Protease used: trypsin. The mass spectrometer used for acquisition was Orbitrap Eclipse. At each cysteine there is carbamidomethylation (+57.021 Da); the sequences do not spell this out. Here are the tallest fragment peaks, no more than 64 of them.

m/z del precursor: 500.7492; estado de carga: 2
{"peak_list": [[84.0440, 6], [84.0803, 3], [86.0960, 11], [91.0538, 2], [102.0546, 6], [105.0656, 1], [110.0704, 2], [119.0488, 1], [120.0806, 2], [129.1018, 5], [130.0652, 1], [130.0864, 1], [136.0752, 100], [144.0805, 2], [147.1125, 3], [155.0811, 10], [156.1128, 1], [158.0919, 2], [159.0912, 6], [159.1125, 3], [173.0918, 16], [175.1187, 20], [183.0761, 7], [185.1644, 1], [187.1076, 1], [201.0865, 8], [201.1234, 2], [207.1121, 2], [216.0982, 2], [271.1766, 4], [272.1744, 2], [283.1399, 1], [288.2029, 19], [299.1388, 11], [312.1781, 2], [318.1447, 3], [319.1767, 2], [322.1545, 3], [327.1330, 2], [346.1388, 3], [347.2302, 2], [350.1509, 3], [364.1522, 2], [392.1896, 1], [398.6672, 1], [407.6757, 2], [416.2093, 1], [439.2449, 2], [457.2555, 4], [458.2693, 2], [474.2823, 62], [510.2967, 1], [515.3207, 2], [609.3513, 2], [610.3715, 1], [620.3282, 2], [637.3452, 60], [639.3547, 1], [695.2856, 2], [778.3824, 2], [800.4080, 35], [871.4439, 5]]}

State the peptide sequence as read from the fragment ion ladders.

The precursor m/z of 500.7492 at charge 2+ translates to a neutral mass of 999.484 Da.

y series read C-terminus first; origin at water plus a proton (19.018):
y1 175.1187: +156.1009 = R
y2 288.2029: +113.0842 = L/I
y3 474.2823: +186.0794 = W
y4 637.3452: +163.0629 = Y
y5 800.4080: +163.0628 = Y
y6 871.4439: +71.0359 = A
Between the last y ion and the whole peptide (MH+): 129.05 = E

b ladder from the N-terminus, baseline proton = 1.007:
b2 201.0865: +200.0792 = a gap that fits A + E (order open)
b3 364.1522: +163.0657 = Y

The matching peptide is EAYYWIR; 999.481 Da is its calculated mass. Telling L from I takes more than these masses.

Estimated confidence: confident, 99%
Matched peaks: 84.04 [Imm-E-H2O] | 86.10 [Imm-L/I] | 102.05 [a1] | 136.08 [Imm-Y] | 158.09 [y1-NH3] | 159.09 [Imm-W] | 173.09 [a2] | 175.12 [y1] | 183.08 [b2-H2O] | 201.09 [b2] | 271.18 [y2-NH3] | 288.20 [y2] | 299.14 [int(YY-CO)] | 319.18 [y4(2+)] | 322.15 [int(YW-CO)] | 327.13 [int(YY)] | 346.14 [b3-H2O] | 350.15 [int(YW)] | 364.15 [b3] | 457.26 [y3-NH3] | 474.28 [y3] | 637.35 [y4] | 695.29 [b5-H2O] | 800.41 [y5] | 871.44 [y6]